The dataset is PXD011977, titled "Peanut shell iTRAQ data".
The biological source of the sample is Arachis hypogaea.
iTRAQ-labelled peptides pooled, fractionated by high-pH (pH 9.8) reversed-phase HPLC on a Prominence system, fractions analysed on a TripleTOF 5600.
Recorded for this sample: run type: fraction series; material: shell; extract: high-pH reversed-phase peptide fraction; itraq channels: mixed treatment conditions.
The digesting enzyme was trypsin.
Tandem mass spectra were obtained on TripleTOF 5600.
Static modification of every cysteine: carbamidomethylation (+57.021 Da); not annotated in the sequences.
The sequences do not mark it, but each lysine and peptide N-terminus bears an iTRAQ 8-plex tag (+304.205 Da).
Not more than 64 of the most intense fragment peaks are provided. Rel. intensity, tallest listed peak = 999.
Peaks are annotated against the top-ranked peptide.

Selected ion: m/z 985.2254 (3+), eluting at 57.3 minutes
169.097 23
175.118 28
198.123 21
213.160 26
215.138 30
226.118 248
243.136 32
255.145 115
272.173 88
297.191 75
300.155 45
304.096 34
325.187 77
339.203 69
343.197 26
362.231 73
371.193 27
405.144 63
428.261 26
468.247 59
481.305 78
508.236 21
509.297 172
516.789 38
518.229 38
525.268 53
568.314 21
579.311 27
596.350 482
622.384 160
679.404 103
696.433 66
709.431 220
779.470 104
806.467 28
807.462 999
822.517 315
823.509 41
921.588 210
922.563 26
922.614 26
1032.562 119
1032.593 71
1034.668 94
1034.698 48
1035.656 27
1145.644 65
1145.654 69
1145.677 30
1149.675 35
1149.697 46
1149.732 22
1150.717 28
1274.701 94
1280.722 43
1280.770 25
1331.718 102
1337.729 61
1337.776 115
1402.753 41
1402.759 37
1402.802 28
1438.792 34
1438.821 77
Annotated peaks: b5 = 807.462; y6 = 596.350; y8 = 822.517; internal QP = 226.118; y7 = 709.431; y9 = 921.588; b2 = 509.297; b3 = 622.384; y13 = 1337.776; y2-NH3 = 255.145; a5 = 779.470; b4 = 679.404; b10 = 1331.718; y10 = 1034.668; b9 = 1274.701; y2 = 272.173; a2 = 481.305; internal PAGV = 325.187; y14 = 1438.821; b1 = 362.231; b8 = 1145.654; internal PQL = 339.203; internal TGMD = 405.144; internal PQLE = 468.247; internal PQLEG = 525.268; y11 = 1149.697; internal LEG = 300.155; y12 = 1280.722; b11 = 1402.759; internal GMD = 304.096; internal LT = 215.138; y1 = 175.118; internal QLE = 371.193; y4 = 428.261; internal GALT = 343.197; internal LV = 213.160; internal PA = 169.097; internal QP-CO = 198.123
Proposed peptide: GFLGQPQLEGALTGMDLVIIPAGVPR
Chance of being right: 99%
Other possibilities: -
Modified residues: only the fixed ones; Formula: C127[13C]7H221N34[15N]O37S; Calculated monoisotopic mass: 2952.6414 Da; Share of listed intensity explained: 81%; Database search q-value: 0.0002; Measured neutral mass: 2952.654 Da; Order not shown by the fragments: P6-L8, P21-A22, G23-V24